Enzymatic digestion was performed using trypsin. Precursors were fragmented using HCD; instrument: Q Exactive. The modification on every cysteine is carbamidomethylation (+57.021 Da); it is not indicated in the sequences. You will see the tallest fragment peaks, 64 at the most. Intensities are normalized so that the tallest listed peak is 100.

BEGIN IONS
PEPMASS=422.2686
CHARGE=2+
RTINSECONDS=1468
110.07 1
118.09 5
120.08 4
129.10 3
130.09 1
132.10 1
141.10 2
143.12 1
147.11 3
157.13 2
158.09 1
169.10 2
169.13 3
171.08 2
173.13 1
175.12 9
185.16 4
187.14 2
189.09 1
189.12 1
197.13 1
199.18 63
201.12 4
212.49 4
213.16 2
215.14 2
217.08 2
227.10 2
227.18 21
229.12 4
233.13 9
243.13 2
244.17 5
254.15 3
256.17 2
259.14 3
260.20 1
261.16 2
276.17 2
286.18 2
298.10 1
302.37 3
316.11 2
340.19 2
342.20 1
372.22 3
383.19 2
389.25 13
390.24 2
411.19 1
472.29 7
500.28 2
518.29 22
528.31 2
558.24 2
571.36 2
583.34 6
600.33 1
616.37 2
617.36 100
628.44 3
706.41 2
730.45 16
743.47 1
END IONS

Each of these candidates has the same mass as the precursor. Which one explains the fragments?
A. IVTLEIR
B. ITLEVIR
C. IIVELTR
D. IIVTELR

Which one? C, IIVELTR.

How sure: high, 99%
Peak annotations: 617.36 [y5]; 199.18 [a2]; 518.29 [y4]; 227.18 [b2]; 730.45 [y6]; 389.25 [y3]; 175.12 [y1]; 229.12 [internal VE]; 201.12 [internal VE-CO]; 185.16 [internal IV-CO]; 259.14 [y2-NH3]; 372.22 [y3-NH3]; 243.13 [internal EL]; 276.17 [y2]; 187.14 [internal LT-CO]; 215.14 [internal LT]; 500.28 [y4-H2O]; 213.16 [internal IV]; 600.33 [y5-NH3]; 342.20 [internal IVE]; 197.13 [internal LT-H2O]; 158.09 [y1-NH3]